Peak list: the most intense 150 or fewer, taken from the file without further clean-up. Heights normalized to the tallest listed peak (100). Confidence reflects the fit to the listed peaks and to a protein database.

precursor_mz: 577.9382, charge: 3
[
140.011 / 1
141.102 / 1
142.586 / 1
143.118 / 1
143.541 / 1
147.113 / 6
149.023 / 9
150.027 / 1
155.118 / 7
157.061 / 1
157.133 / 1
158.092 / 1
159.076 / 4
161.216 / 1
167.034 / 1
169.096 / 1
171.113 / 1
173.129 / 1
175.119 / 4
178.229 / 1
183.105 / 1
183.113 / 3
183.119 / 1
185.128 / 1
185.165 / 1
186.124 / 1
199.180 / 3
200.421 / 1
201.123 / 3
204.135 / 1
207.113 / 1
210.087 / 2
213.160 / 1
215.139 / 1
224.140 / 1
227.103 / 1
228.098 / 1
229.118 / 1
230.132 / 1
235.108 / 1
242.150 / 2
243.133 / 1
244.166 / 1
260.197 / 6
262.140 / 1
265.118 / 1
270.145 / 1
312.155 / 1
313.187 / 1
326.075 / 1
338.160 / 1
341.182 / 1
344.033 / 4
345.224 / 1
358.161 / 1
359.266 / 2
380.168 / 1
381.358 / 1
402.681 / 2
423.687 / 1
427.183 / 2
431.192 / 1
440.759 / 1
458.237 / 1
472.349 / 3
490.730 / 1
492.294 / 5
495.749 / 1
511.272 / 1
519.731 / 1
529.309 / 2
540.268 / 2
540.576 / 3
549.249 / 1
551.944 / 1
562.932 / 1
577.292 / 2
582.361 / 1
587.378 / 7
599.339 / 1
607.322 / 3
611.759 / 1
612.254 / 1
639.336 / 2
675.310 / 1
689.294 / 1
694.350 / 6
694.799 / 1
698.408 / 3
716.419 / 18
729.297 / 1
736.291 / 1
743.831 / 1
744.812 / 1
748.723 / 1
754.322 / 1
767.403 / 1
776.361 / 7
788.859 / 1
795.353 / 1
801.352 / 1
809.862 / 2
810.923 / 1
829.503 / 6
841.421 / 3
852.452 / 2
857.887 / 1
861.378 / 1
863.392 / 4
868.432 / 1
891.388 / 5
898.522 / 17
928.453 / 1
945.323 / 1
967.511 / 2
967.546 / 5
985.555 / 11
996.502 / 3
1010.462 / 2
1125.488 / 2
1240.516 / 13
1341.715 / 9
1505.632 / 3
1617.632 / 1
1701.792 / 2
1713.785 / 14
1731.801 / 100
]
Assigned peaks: 158.092 = y1-NH3, 175.119 = y1, 199.180 = a2, 345.224 = y3, 492.294 = y4, 607.322 = y5, 612.254 = y10++, 689.294 = y12++, 694.350 = y6, 744.812 = y13-NH3++, 801.352 = y14-NH3++, 809.862 = y14++, 841.421 = y7, 863.392 = a8, 891.388 = b8, 928.453 = y8, 1125.488 = b10, 1240.516 = b11, 1505.632 = y13, 1731.801 = precursor
Top hit: IIQGPQESFSDFVAR + a calcium ion in place of two protons (+37.947 Da) (site open) (0.90)
Measured neutral mass: 1730.793 Da

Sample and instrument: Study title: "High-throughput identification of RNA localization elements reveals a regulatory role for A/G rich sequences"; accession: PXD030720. The sample originates from Mus musculus. Sample details: material: RNA pull-down eluate from differentiated neuronal cell lysate; extract: desthiobiotinylated RNA affinity purification. Digest: trypsin. Source instrument: Q Exactive HF. Processing: isotope clusters collapsed and converted to charge 1; other peaks left as measured.